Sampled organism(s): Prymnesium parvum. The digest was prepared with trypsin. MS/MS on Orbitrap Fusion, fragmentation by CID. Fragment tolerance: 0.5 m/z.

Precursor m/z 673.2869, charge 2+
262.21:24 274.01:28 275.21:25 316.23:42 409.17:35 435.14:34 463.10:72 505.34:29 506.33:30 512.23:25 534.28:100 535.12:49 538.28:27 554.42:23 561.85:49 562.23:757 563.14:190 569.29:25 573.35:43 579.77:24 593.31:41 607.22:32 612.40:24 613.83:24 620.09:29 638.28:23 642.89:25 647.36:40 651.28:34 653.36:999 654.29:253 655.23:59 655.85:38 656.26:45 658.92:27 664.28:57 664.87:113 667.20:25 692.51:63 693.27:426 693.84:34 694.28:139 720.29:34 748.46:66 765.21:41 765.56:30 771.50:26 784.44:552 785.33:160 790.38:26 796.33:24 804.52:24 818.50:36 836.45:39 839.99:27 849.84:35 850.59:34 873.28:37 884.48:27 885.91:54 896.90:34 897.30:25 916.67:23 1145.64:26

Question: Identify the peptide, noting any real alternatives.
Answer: (pyro)-QGM(ox)FVMPFM(ox)SR
Assignment confidence: 0.99
Close rivals: -

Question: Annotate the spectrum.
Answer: 262.21 [y2] | 409.17 [y3] | 653.36 [y5] | 784.44 [y6] | 316.23 [b3] | 463.10 [b4] | 562.23 [b5] | 693.27 [b6] | 790.38 [b7] | 538.28 [y4-18] | 435.14 [a4] | 534.28 [a5] | 563.14 [b5 13C] | 654.29 [y5 13C] | 785.33 [y6 13C]

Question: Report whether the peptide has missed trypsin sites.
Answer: None were missed.

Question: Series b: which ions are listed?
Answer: b3, b4, b5, b6 and b7.